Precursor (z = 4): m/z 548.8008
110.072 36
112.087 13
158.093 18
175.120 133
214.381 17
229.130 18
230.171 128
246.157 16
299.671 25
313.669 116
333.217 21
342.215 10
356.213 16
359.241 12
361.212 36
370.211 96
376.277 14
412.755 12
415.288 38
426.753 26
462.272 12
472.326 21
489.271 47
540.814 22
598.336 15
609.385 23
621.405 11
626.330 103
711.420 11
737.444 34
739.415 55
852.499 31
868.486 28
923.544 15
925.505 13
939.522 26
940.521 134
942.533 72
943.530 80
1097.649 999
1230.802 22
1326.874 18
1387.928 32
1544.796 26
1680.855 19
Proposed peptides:
- K(+229.16)GPHC(+57.02)ERPLTQEELLR [low, 40%]
- (+229.16)-KGPHC(+57.02)ERPLTQEELLR [very low, 20%]
- another sequence or form [low, 40%]
Peak identities (first sequence): 175.12 -> y1 | 230.17 -> tag ion | 415.29 -> b2 | 110.07 -> imm(H) | 540.81 -> y9-H2O 2+ | 1680.86 -> y13 | 158.09 -> y1-NH3 | 112.09 -> imm(R-NH3)

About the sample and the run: Organism: Homo sapiens. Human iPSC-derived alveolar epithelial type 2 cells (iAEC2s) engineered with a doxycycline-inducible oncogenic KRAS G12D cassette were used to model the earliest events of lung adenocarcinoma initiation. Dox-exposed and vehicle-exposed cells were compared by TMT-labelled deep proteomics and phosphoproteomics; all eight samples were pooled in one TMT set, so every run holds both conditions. Conditions of this sample: strain: iPSC line with NKX2-1 GFP and SFTPC tdTomato reporters; material: iPSC-derived alveolar epithelial type 2 cells; genotype: doxycycline-inducible KRAS G12D in AAVS1; extract: whole proteome; tmt mix: doxycycline vs vehicle. The proteins had been digested by trypsin. Measured on Q Exactive HF-X. These are deconvoluted peaks, so an ion of higher charge, the precursor included, can appear at its 1+ m/z.